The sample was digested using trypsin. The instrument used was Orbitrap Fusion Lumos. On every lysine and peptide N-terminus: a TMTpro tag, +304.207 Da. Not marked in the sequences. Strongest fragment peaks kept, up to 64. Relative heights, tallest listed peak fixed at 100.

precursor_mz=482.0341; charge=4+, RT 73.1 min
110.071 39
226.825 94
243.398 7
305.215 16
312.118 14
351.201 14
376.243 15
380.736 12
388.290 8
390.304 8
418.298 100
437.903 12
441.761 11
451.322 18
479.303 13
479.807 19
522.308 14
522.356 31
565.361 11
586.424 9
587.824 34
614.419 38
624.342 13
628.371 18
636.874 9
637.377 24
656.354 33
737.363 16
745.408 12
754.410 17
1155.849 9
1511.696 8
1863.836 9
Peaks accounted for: 451.322 y1 +K | 565.361 y2 +N | 522.308 y6²⁺ | 587.824 y7²⁺ +M | 656.354 y8²⁺ +H | 437.903 y8³⁺ | 754.410 y10²⁺ +PV | 418.298 b1 +I | 614.419 b3 +PV | 376.243 b4²⁺ +H | 441.761 b5²⁺ +M | 624.342 b8²⁺ +IE(na)T | 745.408 y10-H2O²⁺ | 390.304 a1 | 586.424 a3 | 110.071 Imm-H | 305.215 whole tag
Likeliest peptide: IPVHMIETINK with a sodium ion in place of a proton (+21.982 Da) (unlocalised)
Certainty: 0.90
Protein match: RNA polymerase sigma factor SigA (rpoD, Q6MR57) | Location: 448-458 | Species: Bdellovibrio bacteriovorus | Observed mass: 1924.107 Da